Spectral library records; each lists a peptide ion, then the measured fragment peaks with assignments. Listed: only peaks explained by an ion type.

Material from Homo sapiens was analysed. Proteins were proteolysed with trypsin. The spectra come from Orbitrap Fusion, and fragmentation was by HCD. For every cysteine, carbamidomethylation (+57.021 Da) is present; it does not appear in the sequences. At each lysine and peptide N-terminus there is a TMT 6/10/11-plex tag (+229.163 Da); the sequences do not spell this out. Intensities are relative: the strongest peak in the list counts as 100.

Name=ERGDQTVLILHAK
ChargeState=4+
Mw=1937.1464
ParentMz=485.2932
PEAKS
230.170 30 intact tag
292.689 47 y3++
344.184 32 b4++
376.276 46 y1
447.313 94 y2
449.738 14 b6-H2O++
458.738 30 b6++
508.270 74 b7++
564.810 100 b8++
584.370 28 y3
621.359 26 b9++
1128.615 18 b8
Confidence: confident, 99%

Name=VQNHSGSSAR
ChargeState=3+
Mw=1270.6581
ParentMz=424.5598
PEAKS
158.092 17 y1-NH3
159.077 5 internal-SA
175.118 49 y1
207.087 5 internal-HS-H2O
225.096 4 internal-HS
229.127 11 y2-NH3
230.170 27 intact tag
246.155 6 y2
301.243 17 a1
316.161 10 y3-NH3
329.237 36 b1
342.163 7 y7-H2O++
346.190 18 b4-NH3++
351.170 4 y7++
354.701 7 b4++
389.705 8 b5-NH3++
398.218 7 b5++
418.216 4 b6-NH3++
418.554 6 precursor-H2O+++
420.217 11 y4
429.299 7 a2
457.296 59 b2
459.230 6 y5-H2O
460.213 5 y5-NH3
477.240 64 y5
543.341 31 a3
546.258 12 y6-H2O
554.312 4 b3-NH3
564.272 100 y6
571.338 75 b3
701.333 6 y7
Confidence: confident, 99%

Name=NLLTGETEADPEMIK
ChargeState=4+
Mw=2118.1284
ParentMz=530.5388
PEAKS
159.076 7 internal-TG
185.092 6 internal-DP-CO
187.070 12 internal-GE
199.107 18 internal-PE-CO
203.103 9 internal-ET-CO
213.087 14 internal-DP
227.102 32 internal-PE
230.170 27 intact tag
231.097 19 internal-ET
245.181 3 y2++
270.107 11 internal-TGE-H2O
288.118 7 internal-TGE
302.135 4 internal-TEA
316.218 5 a1
342.131 3 internal-DPE
344.212 56 b1
358.144 6 internal-PEM
376.275 100 y1
417.160 8 internal-GETE
423.749 5 y5++
429.302 18 a2
457.296 73 b2
489.359 63 y2
542.382 4 a3
570.379 40 b3
620.399 35 y3
671.427 23 b4
728.449 19 b5
731.431 6 y4-H2O
749.442 8 y4
846.497 22 y5
857.495 18 b6
940.528 5 b7-H2O
1255.643 5 b10-H2O
1273.643 8 b10
Confidence: confident, 99%